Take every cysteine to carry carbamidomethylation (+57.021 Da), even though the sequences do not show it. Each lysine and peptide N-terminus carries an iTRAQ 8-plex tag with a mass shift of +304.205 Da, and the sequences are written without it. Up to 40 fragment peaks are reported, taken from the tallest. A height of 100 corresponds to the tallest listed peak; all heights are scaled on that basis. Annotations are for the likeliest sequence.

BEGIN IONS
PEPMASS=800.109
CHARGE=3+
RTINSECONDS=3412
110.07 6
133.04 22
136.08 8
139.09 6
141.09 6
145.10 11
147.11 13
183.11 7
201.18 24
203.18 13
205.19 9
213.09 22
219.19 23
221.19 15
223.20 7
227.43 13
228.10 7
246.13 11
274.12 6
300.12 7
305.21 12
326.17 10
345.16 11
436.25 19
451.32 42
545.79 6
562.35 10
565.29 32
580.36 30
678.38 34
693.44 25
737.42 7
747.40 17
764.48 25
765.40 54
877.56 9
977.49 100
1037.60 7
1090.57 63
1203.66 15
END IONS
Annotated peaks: 133.04 [imm(C(cam))] | 213.09 [internal-PD] | 246.13 [internal-CL-CO] | 274.12 [internal-CL] | 300.12 [internal-SPD] | 326.17 [internal-PDL] | 345.16 [internal-ACL] | 436.25 [b1] | 451.32 [y1] | 562.35 [y2-H2O] | 565.29 [b2] | 580.36 [y2] | 678.38 [b3] | 693.44 [y3] | 737.42 [a4] | 747.40 [b4-H2O] | 764.48 [y4] | 765.40 [b4] | 877.56 [y5] | 977.49 [b6] | 1037.60 [y6] | 1090.57 [b7] | 1203.66 [b8]
Best hit: MELSPDLISACLALEK
ID confidence: confident, 99%
Chemical formula: C91[13C]14H180N24[15N]2O32S2
Calculated monoisotopic mass: 2397.3109 Da
Residues the ladder does not order: P5-D6, S9-A10

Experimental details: Species sampled: Capra hircus. Experimental condition: strain: Anhui white goat; material: ovary; itraq mix: prepubertal and pubertal ovaries. The proteins were cleaved with trypsin. The experiment used Q Exactive HF as its mass spectrometer.